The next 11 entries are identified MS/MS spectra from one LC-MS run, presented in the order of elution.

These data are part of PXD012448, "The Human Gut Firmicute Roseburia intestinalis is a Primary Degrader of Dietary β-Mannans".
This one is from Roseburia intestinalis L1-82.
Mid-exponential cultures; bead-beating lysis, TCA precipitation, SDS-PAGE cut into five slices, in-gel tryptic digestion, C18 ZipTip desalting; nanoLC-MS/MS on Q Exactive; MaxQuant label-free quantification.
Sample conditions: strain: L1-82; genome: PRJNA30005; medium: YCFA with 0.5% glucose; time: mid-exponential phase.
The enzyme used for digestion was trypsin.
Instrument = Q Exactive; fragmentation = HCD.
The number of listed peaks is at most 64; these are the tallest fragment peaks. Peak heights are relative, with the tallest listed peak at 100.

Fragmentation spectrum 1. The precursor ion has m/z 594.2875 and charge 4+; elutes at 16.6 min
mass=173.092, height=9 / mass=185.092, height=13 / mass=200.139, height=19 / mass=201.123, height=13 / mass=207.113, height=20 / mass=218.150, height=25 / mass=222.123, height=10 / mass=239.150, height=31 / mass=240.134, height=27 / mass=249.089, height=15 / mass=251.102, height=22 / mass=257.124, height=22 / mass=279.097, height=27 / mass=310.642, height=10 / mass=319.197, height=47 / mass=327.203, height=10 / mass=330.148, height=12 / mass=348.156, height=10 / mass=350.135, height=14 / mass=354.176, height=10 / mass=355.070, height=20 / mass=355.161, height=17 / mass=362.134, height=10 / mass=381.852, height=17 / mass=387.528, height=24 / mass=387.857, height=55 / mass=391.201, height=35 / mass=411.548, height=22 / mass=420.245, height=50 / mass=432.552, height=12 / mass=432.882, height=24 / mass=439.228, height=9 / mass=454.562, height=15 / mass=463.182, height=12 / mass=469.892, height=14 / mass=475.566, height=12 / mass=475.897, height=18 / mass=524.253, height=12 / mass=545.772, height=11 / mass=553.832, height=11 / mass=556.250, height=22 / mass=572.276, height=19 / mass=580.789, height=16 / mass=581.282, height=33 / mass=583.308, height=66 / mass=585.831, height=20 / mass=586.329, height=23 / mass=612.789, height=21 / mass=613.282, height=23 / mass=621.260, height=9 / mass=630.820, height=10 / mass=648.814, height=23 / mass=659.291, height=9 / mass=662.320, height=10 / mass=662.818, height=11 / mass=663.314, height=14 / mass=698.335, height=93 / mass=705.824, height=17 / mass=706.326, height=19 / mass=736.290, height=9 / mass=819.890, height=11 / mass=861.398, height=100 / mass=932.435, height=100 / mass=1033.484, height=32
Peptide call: QKDEHDKITM[Oxidation]VTAYDYTTAK (prob. 90%)
Modified residues: oxidation on M10
Elemental formula: C102H160N26O37S
Calculated mass: 2373.1158 Da
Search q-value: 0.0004
Source protein: 3-methyl-2-oxobutanoate hydroxymethyltransferase (panB, C7GCJ1)
Explained peaks:
218.15 → y2
319.20 → y3
420.25 → y4
583.31 → y5
698.34 → y6
861.40 → y7
932.44 → y8
1033.48 → y9
200.14 → y2-H2O
201.12 → y2-NH3
239.15 → b2-H2O
240.13 → b2-NH3
354.18 → b3-H2O
355.16 → b3-NH3
621.26 → b5-NH3
310.64 → b5-H2O(2+)
736.29 → b6-NH3
612.79 → b10-H2O(2+)
613.28 → b10-NH3(2+)
662.32 → b11-H2O(2+)
662.82 → b11-NH3(2+)
173.09 → int TA
249.09 → int TM[Oxidation]
251.10 → int YD-CO
279.10 → int YD
330.15 → int TM[Oxidation]V-H2O
348.16 → int TM[Oxidation]V
350.14 → int AYD
663.31 → b11-NH3(2+) isotope

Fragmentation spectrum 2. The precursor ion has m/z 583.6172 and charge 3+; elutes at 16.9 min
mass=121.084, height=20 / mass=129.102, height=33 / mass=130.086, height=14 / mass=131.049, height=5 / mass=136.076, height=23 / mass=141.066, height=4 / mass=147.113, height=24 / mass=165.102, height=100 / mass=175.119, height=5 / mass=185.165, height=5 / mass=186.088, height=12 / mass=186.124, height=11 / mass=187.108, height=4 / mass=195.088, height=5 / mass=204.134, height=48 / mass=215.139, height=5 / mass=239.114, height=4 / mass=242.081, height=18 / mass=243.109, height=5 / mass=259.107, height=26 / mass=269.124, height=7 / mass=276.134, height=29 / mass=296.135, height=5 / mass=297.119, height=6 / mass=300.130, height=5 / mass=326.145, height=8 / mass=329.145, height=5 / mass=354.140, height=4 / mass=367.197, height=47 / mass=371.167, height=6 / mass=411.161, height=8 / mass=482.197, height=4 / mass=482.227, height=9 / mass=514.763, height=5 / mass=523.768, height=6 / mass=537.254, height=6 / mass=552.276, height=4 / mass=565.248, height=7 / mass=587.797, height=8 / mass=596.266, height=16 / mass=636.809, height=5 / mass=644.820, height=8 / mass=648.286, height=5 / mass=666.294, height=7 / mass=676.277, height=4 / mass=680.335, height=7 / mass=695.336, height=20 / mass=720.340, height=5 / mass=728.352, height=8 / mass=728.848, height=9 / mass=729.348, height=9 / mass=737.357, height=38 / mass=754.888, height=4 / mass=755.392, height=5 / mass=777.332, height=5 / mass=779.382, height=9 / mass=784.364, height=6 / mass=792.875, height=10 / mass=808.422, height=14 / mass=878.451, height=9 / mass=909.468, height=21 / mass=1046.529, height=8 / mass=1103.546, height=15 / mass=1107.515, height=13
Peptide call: FQGGANAGHTIVNDYGK (prob. 99%)
Modified residues: none
Elemental formula: C76H113N23O25
Calculated mass: 1747.8278 Da
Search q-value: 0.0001
Source protein: Adenylosuccinate synthetase (purA, C7G7Z6)
Explained peaks:
147.11 → y1
204.13 → y2
367.20 → y3
482.23 → y4
596.27 → y5
695.34 → y6
808.42 → y7
909.47 → y8
1046.53 → y9
523.77 → y9(2+)
1103.55 → y10
552.28 → y10(2+)
587.80 → y11(2+)
644.82 → y12(2+)
680.34 → y13(2+)
737.36 → y15(2+)
276.13 → b2
129.10 → y1-H2O
130.09 → y1-NH3
186.12 → y2-H2O
187.11 → y2-NH3
514.76 → y9-H2O(2+)
728.35 → y15-H2O(2+)
728.85 → y15-NH3(2+)
259.11 → b2-NH3
186.09 → int QG
195.09 → int GH
215.14 → int TI
239.11 → int HT
243.11 → int QGG
296.14 → int GHT
300.13 → int GGAN
329.15 → int VND
136.08 → immonium Y
729.35 → y15-NH3(2+) isotope

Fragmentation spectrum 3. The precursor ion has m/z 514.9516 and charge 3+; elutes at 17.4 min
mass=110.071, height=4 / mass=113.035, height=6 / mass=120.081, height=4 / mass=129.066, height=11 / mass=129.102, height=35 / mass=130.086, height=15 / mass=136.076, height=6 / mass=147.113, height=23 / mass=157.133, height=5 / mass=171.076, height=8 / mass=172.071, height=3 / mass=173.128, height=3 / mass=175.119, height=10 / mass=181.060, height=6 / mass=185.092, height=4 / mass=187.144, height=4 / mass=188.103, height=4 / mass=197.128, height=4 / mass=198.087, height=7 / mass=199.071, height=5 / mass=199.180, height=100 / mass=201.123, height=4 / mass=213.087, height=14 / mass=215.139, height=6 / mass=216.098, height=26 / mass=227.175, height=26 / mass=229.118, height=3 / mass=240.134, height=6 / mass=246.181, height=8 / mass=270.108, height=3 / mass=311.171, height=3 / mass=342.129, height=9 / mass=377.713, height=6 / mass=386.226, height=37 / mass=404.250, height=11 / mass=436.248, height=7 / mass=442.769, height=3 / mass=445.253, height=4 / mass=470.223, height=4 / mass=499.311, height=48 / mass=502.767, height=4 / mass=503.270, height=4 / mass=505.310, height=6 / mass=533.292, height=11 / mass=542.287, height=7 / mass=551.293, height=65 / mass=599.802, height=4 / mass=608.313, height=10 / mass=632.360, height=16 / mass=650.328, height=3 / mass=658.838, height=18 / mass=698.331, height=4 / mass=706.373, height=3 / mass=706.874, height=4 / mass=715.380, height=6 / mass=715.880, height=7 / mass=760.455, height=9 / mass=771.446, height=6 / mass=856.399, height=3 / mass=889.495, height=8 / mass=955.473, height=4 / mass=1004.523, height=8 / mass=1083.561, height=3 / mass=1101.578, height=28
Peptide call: LLTNPDEKVEGTVK (prob. 99%)
Modified residues: none
Elemental formula: C67H115N17O24
Calculated mass: 1541.8301 Da
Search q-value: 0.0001
Source protein: SEC-C domain-containing protein (RIL182_01641, C7G7Y5)
Explained peaks:
147.11 → y1
246.18 → y2
404.25 → y4
533.29 → y5
632.36 → y6
760.46 → y7
889.50 → y8
445.25 → y8(2+)
1004.52 → y9
502.77 → y9(2+)
1101.58 → y10
551.29 → y10(2+)
608.31 → y11(2+)
658.84 → y12(2+)
715.38 → y13(2+)
227.18 → b2
129.10 → y1-H2O
130.09 → y1-NH3
436.25 → y8-H2O(2+)
1083.56 → y10-H2O
542.29 → y10-H2O(2+)
599.80 → y11-NH3(2+)
650.33 → y12-NH3(2+)
706.37 → y13-H2O(2+)
199.18 → a2
173.13 → int TV-CO
185.09 → int PD-CO
187.14 → int LT-CO
188.10 → int TN-CO
197.13 → int LT-H2O
198.09 → int TN-H2O
201.12 → int TV
213.09 → int PD
215.14 → int LT
216.10 → int TN
229.12 → int VE
342.13 → int PDE
470.22 → int PDEK
698.33 → int PDEKVE
503.27 → y9(2+) isotope
706.87 → y13-H2O(2+) isotope
715.88 → y13(2+) isotope

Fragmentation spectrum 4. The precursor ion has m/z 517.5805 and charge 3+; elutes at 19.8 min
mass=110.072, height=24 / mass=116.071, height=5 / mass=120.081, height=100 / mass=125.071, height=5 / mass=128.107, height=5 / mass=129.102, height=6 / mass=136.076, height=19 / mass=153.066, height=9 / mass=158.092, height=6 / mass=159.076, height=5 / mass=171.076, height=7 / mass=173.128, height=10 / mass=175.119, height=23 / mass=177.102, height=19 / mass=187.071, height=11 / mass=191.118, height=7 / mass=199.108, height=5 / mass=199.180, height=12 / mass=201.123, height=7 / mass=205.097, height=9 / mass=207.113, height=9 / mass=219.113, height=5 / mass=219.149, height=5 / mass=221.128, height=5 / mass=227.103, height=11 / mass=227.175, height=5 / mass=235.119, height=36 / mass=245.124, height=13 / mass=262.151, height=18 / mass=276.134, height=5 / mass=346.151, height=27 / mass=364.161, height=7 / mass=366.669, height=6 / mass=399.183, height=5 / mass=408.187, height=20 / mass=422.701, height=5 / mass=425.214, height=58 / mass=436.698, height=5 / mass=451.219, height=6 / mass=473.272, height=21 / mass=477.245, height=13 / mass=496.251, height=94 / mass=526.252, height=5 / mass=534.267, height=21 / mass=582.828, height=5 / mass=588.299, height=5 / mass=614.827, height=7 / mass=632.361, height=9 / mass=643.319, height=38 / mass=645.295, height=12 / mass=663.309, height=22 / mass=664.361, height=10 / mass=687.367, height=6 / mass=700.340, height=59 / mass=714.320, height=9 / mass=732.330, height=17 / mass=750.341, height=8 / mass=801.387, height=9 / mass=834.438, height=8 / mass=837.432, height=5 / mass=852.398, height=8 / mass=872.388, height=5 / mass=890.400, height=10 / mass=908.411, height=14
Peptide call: HPELGESTGFAYSR (prob. 99%)
Modified residues: none
Elemental formula: C68H99N19O23
Calculated mass: 1549.7161 Da
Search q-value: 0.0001
Source protein: Cys/Met metabolism PLP-dependent enzyme (mccB, C7GD73)
Explained peaks:
175.12 → y1
262.15 → y2
425.21 → y3
496.25 → y4
643.32 → y5
700.34 → y6
801.39 → y7
235.12 → b2
364.16 → b3
477.25 → b4
534.27 → b5
663.31 → b6
750.34 → b7
908.41 → b9
645.30 → b12(2+)
158.09 → y1-NH3
245.12 → y2-NH3
408.19 → y3-NH3
346.15 → b3-H2O
732.33 → b7-H2O
366.67 → b7-H2O(2+)
890.40 → b9-H2O
159.08 → int TG
177.10 → int GF-CO
187.07 → int GE
191.12 → int FA-CO
199.11 → int PE-CO
205.10 → int GF
219.11 → int FA
227.10 → int PE
276.13 → int GFA
526.25 → int PELGE
110.07 → immonium H
120.08 → immonium F
136.08 → immonium Y

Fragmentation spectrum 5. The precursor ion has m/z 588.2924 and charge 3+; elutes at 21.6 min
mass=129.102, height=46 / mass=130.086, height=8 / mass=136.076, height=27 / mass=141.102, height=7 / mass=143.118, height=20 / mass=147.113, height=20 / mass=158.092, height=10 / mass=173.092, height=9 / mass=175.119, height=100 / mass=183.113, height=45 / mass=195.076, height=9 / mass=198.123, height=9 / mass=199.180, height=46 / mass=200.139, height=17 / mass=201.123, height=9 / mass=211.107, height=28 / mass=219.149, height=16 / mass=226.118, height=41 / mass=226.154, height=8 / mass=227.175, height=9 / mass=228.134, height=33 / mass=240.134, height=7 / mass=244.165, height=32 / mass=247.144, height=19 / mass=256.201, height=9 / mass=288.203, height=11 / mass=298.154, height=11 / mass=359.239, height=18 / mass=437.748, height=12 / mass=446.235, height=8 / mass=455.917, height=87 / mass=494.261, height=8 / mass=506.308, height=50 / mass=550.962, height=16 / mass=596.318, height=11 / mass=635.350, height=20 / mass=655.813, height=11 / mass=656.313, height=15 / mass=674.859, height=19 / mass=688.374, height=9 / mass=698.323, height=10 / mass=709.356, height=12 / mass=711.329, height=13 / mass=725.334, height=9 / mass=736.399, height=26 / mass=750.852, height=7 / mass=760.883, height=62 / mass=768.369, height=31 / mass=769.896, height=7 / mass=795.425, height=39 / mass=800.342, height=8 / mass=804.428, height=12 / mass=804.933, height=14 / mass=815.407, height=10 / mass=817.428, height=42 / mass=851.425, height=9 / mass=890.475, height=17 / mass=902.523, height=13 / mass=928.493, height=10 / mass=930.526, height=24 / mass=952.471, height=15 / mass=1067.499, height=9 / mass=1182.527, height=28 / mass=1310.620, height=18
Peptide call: LNPQKDDTDTEFALR (prob. 99%)
Modified residues: none
Elemental formula: C75H119N21O28
Calculated mass: 1761.8533 Da
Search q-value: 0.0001
Explained peaks:
175.12 → y1
288.20 → y2
359.24 → y3
506.31 → y4
635.35 → y5
736.40 → y6
851.43 → y7
952.47 → y8
1067.50 → y9
1182.53 → y10
1310.62 → y11
655.81 → y11(2+)
768.37 → y13(2+)
228.13 → b2
158.09 → y1-NH3
711.33 → y12-NH3(2+)
211.11 → b2-NH3
200.14 → a2
656.31 → y11(2+) isotope

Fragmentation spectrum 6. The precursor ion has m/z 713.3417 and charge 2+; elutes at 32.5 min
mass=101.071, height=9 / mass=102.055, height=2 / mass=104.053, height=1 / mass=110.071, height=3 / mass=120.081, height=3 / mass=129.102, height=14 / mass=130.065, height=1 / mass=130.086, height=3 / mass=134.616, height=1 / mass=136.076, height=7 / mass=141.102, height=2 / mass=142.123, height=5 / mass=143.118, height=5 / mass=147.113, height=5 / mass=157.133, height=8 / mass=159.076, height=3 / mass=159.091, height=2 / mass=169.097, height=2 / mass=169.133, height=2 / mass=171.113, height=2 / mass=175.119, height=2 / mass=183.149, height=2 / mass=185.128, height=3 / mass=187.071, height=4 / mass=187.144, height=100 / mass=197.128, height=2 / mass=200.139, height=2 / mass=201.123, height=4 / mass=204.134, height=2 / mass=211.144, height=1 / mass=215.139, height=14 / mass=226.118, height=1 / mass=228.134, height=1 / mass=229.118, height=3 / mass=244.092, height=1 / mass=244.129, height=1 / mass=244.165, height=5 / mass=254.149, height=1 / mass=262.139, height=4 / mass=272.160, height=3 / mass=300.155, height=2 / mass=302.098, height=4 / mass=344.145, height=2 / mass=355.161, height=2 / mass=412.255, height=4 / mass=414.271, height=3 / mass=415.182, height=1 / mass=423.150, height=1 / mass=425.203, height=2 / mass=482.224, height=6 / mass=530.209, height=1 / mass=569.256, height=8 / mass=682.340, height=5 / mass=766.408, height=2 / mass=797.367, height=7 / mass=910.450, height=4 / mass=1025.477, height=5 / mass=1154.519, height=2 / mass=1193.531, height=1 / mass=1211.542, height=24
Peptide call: TIGEDIDLSGYDK (prob. 99%)
Modified residues: none
Elemental formula: C61H96N14O25
Calculated mass: 1424.6671 Da
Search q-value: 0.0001
Source protein: 2-hydroxyacid dehydrogenase (RIL182_03863, A0AAQ2UFW5)
Explained peaks:
147.11 → y1
262.14 → y2
425.20 → y3
482.22 → y4
569.26 → y5
682.34 → y6
797.37 → y7
910.45 → y8
1025.48 → y9
1154.52 → y10
1211.54 → y11
215.14 → b2
272.16 → b3
129.10 → y1-H2O
130.09 → y1-NH3
244.13 → y2-H2O
1193.53 → y11-H2O
197.13 → b2-H2O
254.15 → b3-H2O
187.14 → a2
244.17 → a3
143.12 → int IG-CO
159.08 → int GE-CO
171.11 → int IG
187.07 → int GE
201.12 → int LS
229.12 → int DI
300.16 → int IGE
302.10 → int GED
344.15 → int DID
415.18 → int IGED
423.15 → int SGYD
102.06 → immonium E
136.08 → immonium Y

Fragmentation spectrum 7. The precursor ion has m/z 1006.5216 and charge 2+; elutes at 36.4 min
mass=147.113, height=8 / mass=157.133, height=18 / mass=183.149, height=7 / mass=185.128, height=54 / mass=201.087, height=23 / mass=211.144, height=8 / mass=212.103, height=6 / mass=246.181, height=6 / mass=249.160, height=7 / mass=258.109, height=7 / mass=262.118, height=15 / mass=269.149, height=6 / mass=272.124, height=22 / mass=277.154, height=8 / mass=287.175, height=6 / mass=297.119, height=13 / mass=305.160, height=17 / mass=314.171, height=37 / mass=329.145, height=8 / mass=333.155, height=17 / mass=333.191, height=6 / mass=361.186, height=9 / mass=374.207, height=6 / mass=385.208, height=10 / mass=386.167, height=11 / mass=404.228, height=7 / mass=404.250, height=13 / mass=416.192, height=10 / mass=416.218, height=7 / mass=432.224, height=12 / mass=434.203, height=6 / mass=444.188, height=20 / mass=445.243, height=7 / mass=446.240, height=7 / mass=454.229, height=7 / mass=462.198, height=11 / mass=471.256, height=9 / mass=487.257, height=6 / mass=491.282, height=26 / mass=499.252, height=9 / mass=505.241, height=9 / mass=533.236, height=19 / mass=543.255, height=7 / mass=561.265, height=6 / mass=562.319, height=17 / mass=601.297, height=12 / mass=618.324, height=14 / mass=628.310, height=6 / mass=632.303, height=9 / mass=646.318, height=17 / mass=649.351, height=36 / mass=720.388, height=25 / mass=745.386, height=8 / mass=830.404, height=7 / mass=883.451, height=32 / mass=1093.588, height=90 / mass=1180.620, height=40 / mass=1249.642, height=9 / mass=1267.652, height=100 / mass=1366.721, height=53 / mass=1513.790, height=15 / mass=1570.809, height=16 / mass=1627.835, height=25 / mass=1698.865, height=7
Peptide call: IAEAGGFVSSPIYASASGTVK (prob. 99%)
Modified residues: none
Elemental formula: C90H142N22O30
Calculated mass: 2011.0262 Da
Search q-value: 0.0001
Source protein: Ion-translocating oxidoreductase complex subunit C (rnfC, C7GDH5)
Explained peaks:
147.11 → y1
246.18 → y2
404.25 → y4
491.28 → y5
562.32 → y6
649.35 → y7
720.39 → y8
883.45 → y9
1093.59 → y11
1180.62 → y12
1267.65 → y13
1366.72 → y14
1513.79 → y15
1570.81 → y16
1627.84 → y17
1698.87 → y18
185.13 → b2
314.17 → b3
385.21 → b4
499.25 → b6
646.32 → b7
745.39 → b8
1249.64 → y13-H2O
628.31 → b7-H2O
157.13 → a2
471.26 → a6
618.32 → a7
183.15 → int PI-CO
201.09 → int AE
211.14 → int PI
249.16 → int IY-CO
258.11 → int EAG
262.12 → int GGF
272.12 → int AEA
277.15 → int IY
329.15 → int AEAG
333.16 → int AGGF
361.19 → int GGFV
374.21 → int PIY
445.24 → int PIYA

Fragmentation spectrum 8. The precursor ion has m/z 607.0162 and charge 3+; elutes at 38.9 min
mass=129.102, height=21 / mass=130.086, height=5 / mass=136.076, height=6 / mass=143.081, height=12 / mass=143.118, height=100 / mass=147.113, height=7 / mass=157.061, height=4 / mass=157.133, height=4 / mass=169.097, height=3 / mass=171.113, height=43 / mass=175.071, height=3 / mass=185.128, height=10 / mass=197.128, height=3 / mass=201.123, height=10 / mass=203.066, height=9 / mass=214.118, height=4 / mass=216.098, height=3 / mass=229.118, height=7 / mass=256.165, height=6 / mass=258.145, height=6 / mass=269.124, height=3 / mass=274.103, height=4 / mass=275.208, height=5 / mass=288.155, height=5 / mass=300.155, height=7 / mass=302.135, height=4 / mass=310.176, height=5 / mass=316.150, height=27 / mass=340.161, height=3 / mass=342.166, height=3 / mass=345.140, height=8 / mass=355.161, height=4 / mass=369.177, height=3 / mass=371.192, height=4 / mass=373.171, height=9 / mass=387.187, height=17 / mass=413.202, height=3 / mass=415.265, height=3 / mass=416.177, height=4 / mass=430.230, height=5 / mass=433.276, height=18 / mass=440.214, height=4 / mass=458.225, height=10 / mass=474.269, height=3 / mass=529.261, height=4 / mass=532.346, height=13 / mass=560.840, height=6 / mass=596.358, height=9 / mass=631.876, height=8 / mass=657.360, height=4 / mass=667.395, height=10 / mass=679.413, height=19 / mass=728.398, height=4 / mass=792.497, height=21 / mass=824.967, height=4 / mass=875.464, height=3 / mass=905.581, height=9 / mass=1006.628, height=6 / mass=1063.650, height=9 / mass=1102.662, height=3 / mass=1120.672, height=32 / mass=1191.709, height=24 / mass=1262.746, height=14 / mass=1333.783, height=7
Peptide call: AVSDIAAAGGTILFVGTKK (prob. 99%)
Modified residues: none
Elemental formula: C82H139N21O25
Calculated mass: 1818.0251 Da
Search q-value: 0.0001
Source protein: Small ribosomal subunit protein uS2 (rpsB, A0AAQ2UBM2)
Explained peaks:
147.11 → y1
275.21 → y2
433.28 → y4
532.35 → y5
679.41 → y6
792.50 → y7
905.58 → y8
1006.63 → y9
1063.65 → y10
1120.67 → y11
560.84 → y11(2+)
1191.71 → y12
596.36 → y12(2+)
1262.75 → y13
631.88 → y13(2+)
1333.78 → y14
667.40 → y14(2+)
824.97 → y17(2+)
171.11 → b2
258.15 → b3
373.17 → b4
129.10 → y1-H2O
130.09 → y1-NH3
415.27 → y4-H2O
1102.66 → y11-H2O
355.16 → b4-H2O
143.12 → a2
143.08 → int AA
157.13 → int IA-CO
175.07 → int SD-CO
185.13 → int IA
201.12 → int DI-CO
203.07 → int SD
214.12 → int AAA
216.10 → int GGT
229.12 → int DI
256.17 → int IAA
300.16 → int DIA
302.14 → int VSD
316.15 → int SDI
371.19 → int DIAA
387.19 → int SDIA

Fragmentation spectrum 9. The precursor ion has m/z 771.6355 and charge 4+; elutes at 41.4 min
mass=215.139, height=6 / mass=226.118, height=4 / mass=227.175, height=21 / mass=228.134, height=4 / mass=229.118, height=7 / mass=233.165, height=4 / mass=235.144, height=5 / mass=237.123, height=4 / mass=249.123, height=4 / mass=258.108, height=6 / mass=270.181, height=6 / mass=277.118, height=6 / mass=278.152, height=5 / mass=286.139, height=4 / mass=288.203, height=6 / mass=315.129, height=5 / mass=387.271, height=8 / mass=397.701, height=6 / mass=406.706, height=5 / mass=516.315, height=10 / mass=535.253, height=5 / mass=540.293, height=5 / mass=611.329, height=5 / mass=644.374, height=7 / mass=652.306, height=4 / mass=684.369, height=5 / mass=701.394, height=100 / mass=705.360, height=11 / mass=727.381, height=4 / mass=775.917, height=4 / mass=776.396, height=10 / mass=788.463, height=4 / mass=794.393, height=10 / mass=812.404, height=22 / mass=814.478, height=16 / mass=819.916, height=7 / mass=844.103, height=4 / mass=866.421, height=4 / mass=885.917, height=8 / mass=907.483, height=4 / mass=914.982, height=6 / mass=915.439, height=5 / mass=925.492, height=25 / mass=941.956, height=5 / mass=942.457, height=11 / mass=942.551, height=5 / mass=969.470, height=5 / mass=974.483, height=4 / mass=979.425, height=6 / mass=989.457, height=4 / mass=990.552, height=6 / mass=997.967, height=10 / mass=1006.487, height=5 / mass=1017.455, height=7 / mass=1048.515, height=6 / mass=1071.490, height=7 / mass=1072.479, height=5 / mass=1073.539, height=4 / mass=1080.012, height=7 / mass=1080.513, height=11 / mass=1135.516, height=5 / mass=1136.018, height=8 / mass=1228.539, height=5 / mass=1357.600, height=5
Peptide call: KGPAWANSLFEDNAEHGLGM[Oxidation]QIGQEVLR (prob. 99%)
Modified residues: oxidation on M20
Elemental formula: C134H207N39O43S
Calculated mass: 3082.4931 Da
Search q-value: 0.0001
Source protein: Pyruvate:ferredoxin oxidoreductase (nifJ, C7GD83)
Explained peaks:
288.20 → y2
387.27 → y3
516.32 → y4
644.37 → y5
701.39 → y6
814.48 → y7
727.38 → y13(2+)
941.96 → y17(2+)
1006.49 → y18(2+)
1080.01 → y19(2+)
540.29 → b5
611.33 → b6
812.40 → b8
406.71 → b8(2+)
925.49 → b9
969.47 → b18(2+)
997.97 → b19(2+)
1071.49 → b20(2+)
1135.52 → b21(2+)
684.37 → y6-NH3
974.48 → y18-CH4SO(2+)
794.39 → b8-H2O
397.70 → b8-H2O(2+)
907.48 → b9-H2O
989.46 → b19-NH3(2+)
226.12 → int GPA
228.13 → int GLG
229.12 → int EV
249.12 → int FE-CO
258.11 → int QE
277.12 → int FE
315.13 → int NAE
1080.51 → y19(2+) isotope
1136.02 → b21(2+) isotope

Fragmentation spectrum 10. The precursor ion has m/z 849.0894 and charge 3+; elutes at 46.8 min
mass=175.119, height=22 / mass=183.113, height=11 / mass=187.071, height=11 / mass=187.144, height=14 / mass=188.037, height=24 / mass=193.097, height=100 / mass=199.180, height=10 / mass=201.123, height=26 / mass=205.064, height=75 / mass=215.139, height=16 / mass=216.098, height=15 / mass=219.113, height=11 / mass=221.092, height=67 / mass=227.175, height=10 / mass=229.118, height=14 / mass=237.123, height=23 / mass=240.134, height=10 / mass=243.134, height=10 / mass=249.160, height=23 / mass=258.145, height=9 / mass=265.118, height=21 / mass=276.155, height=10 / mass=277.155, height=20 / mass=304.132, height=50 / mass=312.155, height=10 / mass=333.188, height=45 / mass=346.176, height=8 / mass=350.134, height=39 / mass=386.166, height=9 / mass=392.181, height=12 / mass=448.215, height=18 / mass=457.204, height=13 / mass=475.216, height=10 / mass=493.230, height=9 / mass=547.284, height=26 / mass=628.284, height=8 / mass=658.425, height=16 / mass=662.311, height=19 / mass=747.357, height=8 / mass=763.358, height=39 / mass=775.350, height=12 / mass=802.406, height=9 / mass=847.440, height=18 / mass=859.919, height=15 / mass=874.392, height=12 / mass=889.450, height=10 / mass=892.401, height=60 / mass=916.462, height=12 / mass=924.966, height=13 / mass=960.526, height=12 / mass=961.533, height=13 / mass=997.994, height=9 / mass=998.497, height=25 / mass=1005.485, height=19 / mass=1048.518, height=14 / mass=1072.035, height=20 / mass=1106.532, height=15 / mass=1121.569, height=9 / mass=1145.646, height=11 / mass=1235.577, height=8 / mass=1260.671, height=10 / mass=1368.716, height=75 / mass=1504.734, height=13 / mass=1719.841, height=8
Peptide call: GM[Oxidation]VVFFAGGTGHPYFSTDTGIVLR (prob. 90%)
Modified residues: oxidation on M2
Elemental formula: C117H173N29O33S
Calculated mass: 2544.2471 Da
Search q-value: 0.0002
Source protein: Uridylate kinase (pyrH, C7GFX5)
Explained peaks:
175.12 → y1
658.43 → y6
961.53 → y9
1368.72 → y12
889.45 → y17(2+)
924.97 → y18(2+)
998.50 → y19(2+)
1072.04 → y20(2+)
1121.57 → y21(2+)
205.06 → b2
304.13 → b3
240.13 → b3-CH4SO
216.10 → int GGT
Probably mixed in: STNTAFAELADGEETIETDVDTGR, 3+, precursor 848.05. Ions: y3 333.19, y4 448.22, b5 475.22, y5 547.28, y6 662.31, y7 763.36, y8 892.40, y9 1005.49, y10 1106.53, y11 1235.58

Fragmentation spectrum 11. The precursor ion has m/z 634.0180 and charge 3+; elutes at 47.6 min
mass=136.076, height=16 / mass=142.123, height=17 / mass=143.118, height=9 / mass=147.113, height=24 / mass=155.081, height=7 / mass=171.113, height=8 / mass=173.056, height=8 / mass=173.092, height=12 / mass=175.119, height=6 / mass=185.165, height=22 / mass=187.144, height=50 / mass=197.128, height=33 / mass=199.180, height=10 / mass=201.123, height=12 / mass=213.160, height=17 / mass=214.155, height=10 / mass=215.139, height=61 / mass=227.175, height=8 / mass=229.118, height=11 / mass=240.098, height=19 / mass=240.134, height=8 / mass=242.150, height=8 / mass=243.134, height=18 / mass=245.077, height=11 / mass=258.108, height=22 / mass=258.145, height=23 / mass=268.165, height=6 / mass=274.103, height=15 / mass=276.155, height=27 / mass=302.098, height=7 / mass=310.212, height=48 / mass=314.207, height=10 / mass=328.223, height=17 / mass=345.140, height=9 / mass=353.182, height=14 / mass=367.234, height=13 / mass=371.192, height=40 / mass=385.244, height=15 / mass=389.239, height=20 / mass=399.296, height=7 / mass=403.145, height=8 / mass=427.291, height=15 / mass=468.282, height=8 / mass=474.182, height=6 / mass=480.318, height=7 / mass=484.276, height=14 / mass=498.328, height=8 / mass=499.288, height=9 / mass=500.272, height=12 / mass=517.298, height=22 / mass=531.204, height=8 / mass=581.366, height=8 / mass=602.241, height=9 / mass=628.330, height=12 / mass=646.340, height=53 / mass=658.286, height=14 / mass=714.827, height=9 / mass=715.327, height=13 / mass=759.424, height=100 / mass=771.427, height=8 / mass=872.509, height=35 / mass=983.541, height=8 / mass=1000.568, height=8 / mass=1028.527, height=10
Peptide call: ITIVATGDEQILEQIEK (prob. 99%)
Modified residues: none
Elemental formula: C83H142N20O30
Calculated mass: 1899.0201 Da
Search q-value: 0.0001
Source protein: Acetolactate synthase small subunit (ilvN, C7GFH2)
Explained peaks:
147.11 → y1
276.16 → y2
389.24 → y3
517.30 → y4
646.34 → y5
759.42 → y6
872.51 → y7
1000.57 → y8
215.14 → b2
328.22 → b3
427.29 → b4
498.33 → b5
771.43 → b8
1028.53 → b10
258.15 → y2-H2O
499.29 → y4-H2O
500.27 → y4-NH3
983.54 → y8-NH3
197.13 → b2-H2O
310.21 → b3-H2O
480.32 → b5-H2O
581.37 → b6-H2O
187.14 → a2
399.30 → a4
143.12 → int VA-CO
155.08 → int AT-H2O
171.11 → int VA
173.06 → int GD
173.09 → int AT
185.17 → int IV-CO
199.18 → int IL-CO
213.16 → int IV
214.16 → int QI-CO
227.18 → int IL
240.10 → int EQ-H2O
242.15 → int QI
243.13 → int LE
245.08 → int DE
258.11 → int EQ
274.10 → int TGD
302.10 → int GDE
314.21 → int TIV
345.14 → int ATGD
353.18 → int EQI-H2O
371.19 → int EQI
385.24 → int TIVA
403.15 → int TGDE
484.28 → int EQIL